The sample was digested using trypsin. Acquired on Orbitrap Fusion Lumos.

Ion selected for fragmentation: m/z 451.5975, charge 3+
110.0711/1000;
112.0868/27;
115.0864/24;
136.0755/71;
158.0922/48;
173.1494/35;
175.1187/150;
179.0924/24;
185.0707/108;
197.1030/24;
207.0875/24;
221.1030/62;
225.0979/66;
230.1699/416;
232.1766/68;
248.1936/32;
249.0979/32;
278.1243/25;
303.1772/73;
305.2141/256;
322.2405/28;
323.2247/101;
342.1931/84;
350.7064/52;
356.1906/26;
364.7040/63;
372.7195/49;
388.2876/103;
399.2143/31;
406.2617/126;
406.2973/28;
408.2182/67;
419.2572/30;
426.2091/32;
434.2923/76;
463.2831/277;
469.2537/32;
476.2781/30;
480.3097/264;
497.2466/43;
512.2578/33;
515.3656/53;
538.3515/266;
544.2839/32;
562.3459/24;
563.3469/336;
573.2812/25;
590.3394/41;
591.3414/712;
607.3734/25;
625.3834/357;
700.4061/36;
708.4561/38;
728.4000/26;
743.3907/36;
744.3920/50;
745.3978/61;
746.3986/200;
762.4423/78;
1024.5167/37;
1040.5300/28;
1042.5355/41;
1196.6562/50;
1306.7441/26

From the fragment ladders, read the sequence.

The 3+ precursor at m/z 451.5975 corresponds to a neutral mass of 1351.771 Da.

y ladder from the C-terminus, baseline water + proton = 19.018:
y2 538.3515: +519.3337 = perhaps K(+304.21) + S (order unknown)
y3 625.3834: +87.0319 = S
y4 762.4423: +137.0589 = H
Gap from the last y ion to MH+: 590.34 = an unresolved gap

b ladder as read from the N-terminus, with a proton (1.007) as the base:
b1 406.2617: +405.2544 = T with the terminal +304.21
b2 463.2831: +57.0214 = G
b3 591.3414: +128.0583 = Q
b4 728.4000: +137.0586 = H
The gap from the last b ion to the whole peptide (MH+, less water) is 606.37, which corresponds to an unresolved gap

Partial sequence: [TMTpro]-TGQHS<519.3337>.

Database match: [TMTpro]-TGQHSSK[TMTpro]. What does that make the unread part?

SK[TMTpro] accounts for the 519.3337 gap (calc. 519.334).
Its calculated mass is 1351.771 Da, and the precursor gives 1351.771.

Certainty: 0.98
Assignments:
  110.0711 immonium H
  197.1030 internal-HS-CO
  207.0875 internal-HS-H2O
  225.0979 internal-HS
  305.2141 whole tag
  356.1906 b4-NH3^2+
  364.7040 b4^2+
  372.7195 y4-H2O^2+
  399.2143 b5-H2O^2+
  406.2617 b1
  408.2182 b5^2+
  434.2923 y1-NH3
  463.2831 b2
  538.3515 y2
  563.3469 a3
  591.3414 b3
  607.3734 y3-H2O
  625.3834 y3
  700.4061 a4
  728.4000 b4
  762.4423 y4